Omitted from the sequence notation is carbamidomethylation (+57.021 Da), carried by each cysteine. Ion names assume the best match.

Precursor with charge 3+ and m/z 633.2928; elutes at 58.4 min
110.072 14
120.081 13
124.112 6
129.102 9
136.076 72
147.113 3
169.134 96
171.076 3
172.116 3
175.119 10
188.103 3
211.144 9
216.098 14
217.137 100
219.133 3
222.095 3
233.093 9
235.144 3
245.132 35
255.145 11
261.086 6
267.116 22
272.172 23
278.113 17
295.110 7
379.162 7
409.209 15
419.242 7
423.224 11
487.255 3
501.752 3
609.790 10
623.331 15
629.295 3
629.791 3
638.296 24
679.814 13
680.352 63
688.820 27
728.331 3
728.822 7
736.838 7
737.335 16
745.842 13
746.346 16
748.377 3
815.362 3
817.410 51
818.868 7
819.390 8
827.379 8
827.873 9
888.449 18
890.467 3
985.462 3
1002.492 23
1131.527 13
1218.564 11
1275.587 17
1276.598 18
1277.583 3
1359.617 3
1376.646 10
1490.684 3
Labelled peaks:
y1	175.119
y2	272.172
y3	419.242
y5	623.331
y6	680.352
y7	817.410
y7++	409.209
y8	888.449
y9	1002.492
y9++	501.752
y10	1131.527
y11	1218.564
y11++	609.790
y12	1275.587
y12++	638.296
y13	1376.646
y13++	688.820
y14	1490.684
y14++	745.842
y15++	827.379
b2	245.132
y2-NH3	255.145
y9-NH3	985.462
y12-H2O++	629.295
y13-NH3	1359.617
y13-H2O++	679.814
y14-H2O++	736.838
y14-NH3++	737.335
y15-NH3++	818.868
a2	217.137
internal NT-CO	188.103
internal NT	216.098
internal MY-CO	267.116
internal YN	278.113
internal MY	295.110
internal YNT	379.162
Imm-H	110.072
Imm-F	120.081
Imm-Y	136.076
y12-H2O++ M+1	629.791
y14++ M+1	746.346
y12 M+1	1276.598
Assignment: IMYNTGSENAHGGFFPR
Confidence in the match: 99%
Not ruled out: nothing close
Elemental formula: C84H120N24O25S | Calculated mass: 1896.8577 Da | Precursor error: -0.6 ppm | Share of listed intensity explained: 79% | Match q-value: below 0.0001 | Protein: Uncharacterized protein (A0A3Q7ENG6) | Location: 296-312

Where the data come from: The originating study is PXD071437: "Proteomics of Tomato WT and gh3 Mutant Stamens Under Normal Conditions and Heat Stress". Taxon: Solanum lycopersicum. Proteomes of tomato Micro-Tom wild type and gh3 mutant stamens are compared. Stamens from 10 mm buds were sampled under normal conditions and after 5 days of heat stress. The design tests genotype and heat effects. Conditions of this sample: strain: Micro-Tom; material: stamens from 10 mm floral buds. The proteins were cleaved with trypsin. Data acquired on Q Exactive.